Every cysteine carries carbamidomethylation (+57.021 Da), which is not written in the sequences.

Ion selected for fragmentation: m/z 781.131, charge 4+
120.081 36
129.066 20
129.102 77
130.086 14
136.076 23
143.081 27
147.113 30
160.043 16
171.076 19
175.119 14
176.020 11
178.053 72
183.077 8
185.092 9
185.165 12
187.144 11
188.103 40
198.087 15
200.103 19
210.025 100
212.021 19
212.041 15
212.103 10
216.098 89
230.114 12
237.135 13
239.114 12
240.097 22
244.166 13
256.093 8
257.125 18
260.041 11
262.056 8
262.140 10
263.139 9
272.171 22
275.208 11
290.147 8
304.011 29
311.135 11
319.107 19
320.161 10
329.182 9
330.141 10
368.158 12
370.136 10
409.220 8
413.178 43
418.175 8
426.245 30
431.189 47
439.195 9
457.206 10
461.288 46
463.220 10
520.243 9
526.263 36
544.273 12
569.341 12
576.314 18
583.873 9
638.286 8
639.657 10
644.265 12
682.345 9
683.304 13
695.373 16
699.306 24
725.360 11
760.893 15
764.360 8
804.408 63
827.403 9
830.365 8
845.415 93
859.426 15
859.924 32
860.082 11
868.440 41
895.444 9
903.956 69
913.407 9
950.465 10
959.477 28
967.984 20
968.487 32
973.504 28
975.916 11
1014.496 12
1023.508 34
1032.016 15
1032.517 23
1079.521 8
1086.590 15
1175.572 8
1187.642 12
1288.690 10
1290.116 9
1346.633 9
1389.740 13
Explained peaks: 147.11 y(1); 275.21 y(2); 461.29 y(3); 576.31 y(4); 845.42 y(7); 973.50 y(8); 1086.59 y(9); 1187.64 y(10); 1288.69 y(11); 1389.74 y(12); 695.37 y(12)++; 760.89 y(13)++; 804.41 y(14)++; 868.44 y(15)++; 903.96 y(16)++; 967.98 y(17)++; 1032.02 y(18)++; 860.08 y(23)+++; 216.10 b(2); 330.14 b(3); 431.19 b(4); 544.27 b(5); 830.37 b(8); 129.10 y(1)-H2O; 130.09 y(1)-NH3; 827.40 y(7)-H2O; 859.43 y(15)-H2O++; 859.92 y(15)-NH3++; 895.44 y(16)-NH3++; 959.48 y(17)-NH3++; 1023.51 y(18)-NH3++; 198.09 b(2)-H2O; 413.18 b(4)-H2O; 526.26 b(5)-H2O; 913.41 b(9)-H2O; 188.10 a(2); 200.10 QA internal; 212.10 TQ-H2O internal; 230.11 TQ internal; 257.13 QQ internal; 329.18 NTI internal; 418.18 AQSM internal; 699.31 PGDDWK internal; 968.49 y(17)++ isotope; 1032.52 y(18)++ isotope
Candidate peptides:
1. NTNTINN[+0.9840]GTQQQAQSMTTTIKPGDDWKK (favoured)
2. NTNTIN[+0.9840]NGTQQQAQSMTTTIKPGDDWKK (outside chance)
Positional isomers that this scan does not fully resolve.
Protein match: Probable ATP-dependent RNA helicase DDX6 (DDX6, P26196)
Location: 47-74
Observed mass: 3120.495 Da

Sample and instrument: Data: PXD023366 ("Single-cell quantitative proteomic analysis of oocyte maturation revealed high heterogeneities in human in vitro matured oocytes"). This sample is of Homo sapiens origin. Conditions of this sample: material: oocyte (single cell); time: germinal vesicle stage; treatment: none (immature). Digestion enzyme: trypsin. Data were collected with HCD fragmentation on Q Exactive HF.